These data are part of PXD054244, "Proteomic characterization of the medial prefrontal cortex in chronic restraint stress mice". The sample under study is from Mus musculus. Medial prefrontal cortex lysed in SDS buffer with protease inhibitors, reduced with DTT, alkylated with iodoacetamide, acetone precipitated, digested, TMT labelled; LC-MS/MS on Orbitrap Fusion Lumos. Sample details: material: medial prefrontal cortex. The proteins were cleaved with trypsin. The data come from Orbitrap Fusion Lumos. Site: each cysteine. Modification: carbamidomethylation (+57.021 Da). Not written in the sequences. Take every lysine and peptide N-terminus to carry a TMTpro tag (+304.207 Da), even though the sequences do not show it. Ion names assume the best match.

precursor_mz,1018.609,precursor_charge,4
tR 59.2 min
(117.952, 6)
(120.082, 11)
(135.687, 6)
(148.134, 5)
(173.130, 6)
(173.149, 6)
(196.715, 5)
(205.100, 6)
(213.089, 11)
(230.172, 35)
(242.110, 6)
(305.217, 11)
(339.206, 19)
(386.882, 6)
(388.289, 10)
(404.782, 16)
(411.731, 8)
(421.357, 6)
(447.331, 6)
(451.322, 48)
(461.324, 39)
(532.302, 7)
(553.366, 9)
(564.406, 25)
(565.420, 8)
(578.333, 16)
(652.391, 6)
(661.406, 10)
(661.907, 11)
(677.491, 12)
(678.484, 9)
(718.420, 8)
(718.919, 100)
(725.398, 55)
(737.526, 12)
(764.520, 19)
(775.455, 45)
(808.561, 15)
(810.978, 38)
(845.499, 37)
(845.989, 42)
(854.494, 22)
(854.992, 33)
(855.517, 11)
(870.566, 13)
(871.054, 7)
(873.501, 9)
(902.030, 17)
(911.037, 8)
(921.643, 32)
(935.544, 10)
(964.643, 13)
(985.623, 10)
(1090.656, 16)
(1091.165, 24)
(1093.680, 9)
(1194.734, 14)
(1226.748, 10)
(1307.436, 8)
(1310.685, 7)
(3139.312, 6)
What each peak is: 451.322 (y(1)) | 564.406 (y(2)) | 677.491 (y(3)) | 764.520 (y(4)) | 964.643 (y(6)) | 1093.680 (y(7)) | 1194.734 (y(8)) | 870.566 (y(10)²⁺) | 1090.656 (y(14)²⁺) | 737.526 (b(1)) | 808.561 (b(2)) | 404.782 (b(2)²⁺) | 921.643 (b(3)) | 461.324 (b(3)²⁺) | 553.366 (b(5)²⁺) | 661.406 (b(7)²⁺) | 718.919 (b(8)²⁺) | 775.455 (b(9)²⁺) | 810.978 (b(10)²⁺) | 854.494 (b(11)²⁺) | 911.037 (b(12)²⁺) | 845.499 (b(11)-H2O²⁺) | 845.989 (b(11)-NH3²⁺) | 902.030 (b(12)-H2O²⁺) | 213.089 (int PD) | 873.501 (int PDLDK) | 305.217 (cleaved tag) | 661.907 (b(7)²⁺ 13C) | 854.992 (b(11)²⁺ 13C) | 1091.165 (y(14)²⁺ 13C)
Hits:
1) KALPSSEDLASLAPDLDKITESLSLLK: almost certain, 99%
PTMs: only the fixed ones
Elemental formula: C158[13C]28H316N34[15N]8O56
Cleavages seen: 19 of 26
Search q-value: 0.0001